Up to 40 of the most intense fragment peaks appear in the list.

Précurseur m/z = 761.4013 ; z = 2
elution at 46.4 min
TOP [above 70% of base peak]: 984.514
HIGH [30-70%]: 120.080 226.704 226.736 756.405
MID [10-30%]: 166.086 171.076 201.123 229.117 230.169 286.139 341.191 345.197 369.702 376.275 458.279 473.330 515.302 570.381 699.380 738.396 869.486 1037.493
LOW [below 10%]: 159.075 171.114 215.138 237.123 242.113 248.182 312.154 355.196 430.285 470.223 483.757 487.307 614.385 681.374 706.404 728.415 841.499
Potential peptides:
#1 (+229.16)-DLGPSGLDLTSAF [99%]
Modified residues: a TMT 6/10/11-plex tag on the N-terminus | Elemental formula: C65[13C]4H109N14[15N]O23 | Mass error: -2.9 ppm | Bond coverage: 9 of 12 | Order taken from the database: P4-S5, L9-S11
Fragment assignments: b8 at 984.51, b6 at 756.41, imm(F) at 120.08, tag ion at 230.17, b3 at 515.30, b5 at 699.38, y1 at 166.09, b7 at 869.49, b1 at 345.20, b2 at 458.28, int LD-CO at 201.12, int GLD at 286.14, int LD at 229.12, b6-H2O at 738.40, int SA at 159.08, a7 at 841.50, y2 at 237.12, int GPS at 242.11, b5-H2O at 681.37, int LG at 171.11, int LGPS at 355.20, a2 at 430.29, int PSGLD at 470.22, a6 at 728.42, a3 at 487.31, int LT at 215.14

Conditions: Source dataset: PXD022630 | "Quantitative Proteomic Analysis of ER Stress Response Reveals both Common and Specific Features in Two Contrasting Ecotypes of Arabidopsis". The sample was taken from Arabidopsis thaliana. Digestion: trypsin. Spectra were acquired by HCD fragmentation; the instrument was Q Exactive.